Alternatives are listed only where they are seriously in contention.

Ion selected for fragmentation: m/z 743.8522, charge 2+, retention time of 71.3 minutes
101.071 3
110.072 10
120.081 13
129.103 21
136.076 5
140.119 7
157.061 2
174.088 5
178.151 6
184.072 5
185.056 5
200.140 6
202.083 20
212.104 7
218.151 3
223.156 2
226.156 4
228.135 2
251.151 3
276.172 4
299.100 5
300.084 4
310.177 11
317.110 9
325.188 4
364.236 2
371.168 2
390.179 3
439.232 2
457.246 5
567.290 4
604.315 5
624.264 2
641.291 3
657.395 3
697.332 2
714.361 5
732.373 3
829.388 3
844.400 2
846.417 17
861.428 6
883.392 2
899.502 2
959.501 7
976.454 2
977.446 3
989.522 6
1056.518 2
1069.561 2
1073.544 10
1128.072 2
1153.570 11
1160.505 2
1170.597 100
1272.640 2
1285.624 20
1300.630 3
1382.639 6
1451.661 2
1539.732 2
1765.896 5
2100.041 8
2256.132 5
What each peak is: {"y2 +KY": 310.177, "y3 +F": 457.246, "y4 +F": 604.315, "y5 +Q": 732.373, "y6 +N": 846.417, "y7 +I": 959.501, "y8 +N": 1073.544, "y9 +P": 1170.597, "y10 +D": 1285.624, "b2 +NS": 202.083, "b3 +D": 317.110, "b6 +PNI": 641.291, "b8 +NQ": 883.392, "y3-18": 439.232, "y6-17": 829.388, "y8-17": 1056.518, "y9-17": 1153.570, "b2-18": 184.072, "b2-17": 185.056, "b3-18": 299.100, "b3-17": 300.084, "b6-17": 624.264, "b10-17": 1160.505, "a2": 174.088, "internal NI-28": 200.140, "internal PN": 212.104, "internal NI": 228.135, "internal FK": 276.172, "internal PNI": 325.188, "internal NQF": 390.179, "internal PNINQ": 567.290, "internal PNINQF": 714.361, "Imm-Q": 101.071, "Imm-F": 120.081, "Imm-Y": 136.076}
Peptide matches:
- NSDPNINQFFKY	very high
Modifications: none | Intensity explained: 72% | Protein: NADH-ubiquinone oxidoreductase chain 5 (MT-ND5, P03915) | Protein's organism: Homo sapiens

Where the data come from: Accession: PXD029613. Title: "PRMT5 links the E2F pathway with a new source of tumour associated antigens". Origin (species): Homo sapiens. Conditions of this sample: strain: HCT116; material: colon cancer cells. Enzyme field: none; sample not digested. Acquisition instrument: Orbitrap Fusion Lumos.